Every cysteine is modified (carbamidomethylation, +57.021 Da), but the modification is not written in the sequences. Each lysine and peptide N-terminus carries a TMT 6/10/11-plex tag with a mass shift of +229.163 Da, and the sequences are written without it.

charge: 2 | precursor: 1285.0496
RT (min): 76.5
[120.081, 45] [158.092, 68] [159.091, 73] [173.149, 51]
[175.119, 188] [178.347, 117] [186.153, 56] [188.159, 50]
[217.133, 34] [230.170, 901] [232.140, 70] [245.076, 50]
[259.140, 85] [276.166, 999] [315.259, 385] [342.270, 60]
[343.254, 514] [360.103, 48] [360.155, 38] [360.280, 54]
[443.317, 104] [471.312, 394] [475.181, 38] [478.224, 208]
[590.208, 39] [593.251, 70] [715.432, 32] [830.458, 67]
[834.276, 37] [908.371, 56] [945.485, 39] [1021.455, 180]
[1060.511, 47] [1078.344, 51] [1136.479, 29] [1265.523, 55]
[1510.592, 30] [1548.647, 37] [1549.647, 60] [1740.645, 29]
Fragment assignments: y1 at 175.119 | y2 at 276.166 | y4 at 478.224 | y5 at 593.251 | y7 at 908.371 | y8 at 1021.455 | y9 at 1136.479 | y10 at 1265.523 | b1 at 343.254 | b2 at 471.312 | b4 at 715.432 | b5 at 830.458 | b6 at 945.485 | b7 at 1060.511 | b11 at 1548.647 | y1-NH3 at 158.092 | y2-NH3 at 259.140 | a1 at 315.259 | a2 at 443.317 | internal-DE at 245.076 | internal-DDE at 360.103 | internal-PFD at 360.155 | internal-PFDD at 475.181 | internal-PFDDD at 590.208 | immonium F at 120.081 | immonium W at 159.091 | intact tag at 230.170 | b11 iso1 at 1549.647
Proposed sequence: IQPFDDDEDEDIWEDSDTR (very strong, 99%)
Mods: only the fixed ones
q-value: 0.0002
Measured neutral mass: 2568.085 Da

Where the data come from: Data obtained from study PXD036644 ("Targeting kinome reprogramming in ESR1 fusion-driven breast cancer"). Species in the dataset: Homo sapiens and Mus musculus. Sample details: material: patient-derived xenograft tumor; clinical group: ER-positive breast cancer; fraction: 04. Enzyme: trypsin. Note that the data were acquired on LTQ Orbitrap with HCD fragmentation.